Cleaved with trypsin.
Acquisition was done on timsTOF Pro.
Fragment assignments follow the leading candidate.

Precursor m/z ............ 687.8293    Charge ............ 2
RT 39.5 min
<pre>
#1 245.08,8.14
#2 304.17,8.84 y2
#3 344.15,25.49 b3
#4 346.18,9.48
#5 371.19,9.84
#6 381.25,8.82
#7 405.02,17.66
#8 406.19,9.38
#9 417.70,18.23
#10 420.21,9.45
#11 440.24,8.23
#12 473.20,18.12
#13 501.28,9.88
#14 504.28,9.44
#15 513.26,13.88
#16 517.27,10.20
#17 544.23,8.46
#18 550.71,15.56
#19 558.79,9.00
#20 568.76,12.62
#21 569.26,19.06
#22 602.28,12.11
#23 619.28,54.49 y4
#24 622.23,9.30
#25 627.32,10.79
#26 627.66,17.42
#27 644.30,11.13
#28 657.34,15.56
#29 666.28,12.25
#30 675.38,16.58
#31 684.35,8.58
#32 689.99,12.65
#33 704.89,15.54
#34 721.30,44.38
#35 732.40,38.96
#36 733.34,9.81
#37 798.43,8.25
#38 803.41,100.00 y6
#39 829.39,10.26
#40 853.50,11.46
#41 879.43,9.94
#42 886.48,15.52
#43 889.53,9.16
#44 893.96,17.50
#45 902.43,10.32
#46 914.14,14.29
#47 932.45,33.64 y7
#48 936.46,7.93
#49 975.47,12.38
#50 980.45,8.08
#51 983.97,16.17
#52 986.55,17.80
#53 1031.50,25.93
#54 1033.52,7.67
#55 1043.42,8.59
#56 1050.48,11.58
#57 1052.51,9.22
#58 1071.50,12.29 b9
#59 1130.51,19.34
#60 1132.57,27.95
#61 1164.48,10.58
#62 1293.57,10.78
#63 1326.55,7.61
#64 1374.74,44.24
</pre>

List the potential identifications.
VDEVEALWEER (prob. 99%)

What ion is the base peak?
The signal at m/z 803.41 is annotated y6: the last 6 residues (ALWEER), charge 1+.

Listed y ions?
y2, y4, y6 and y7.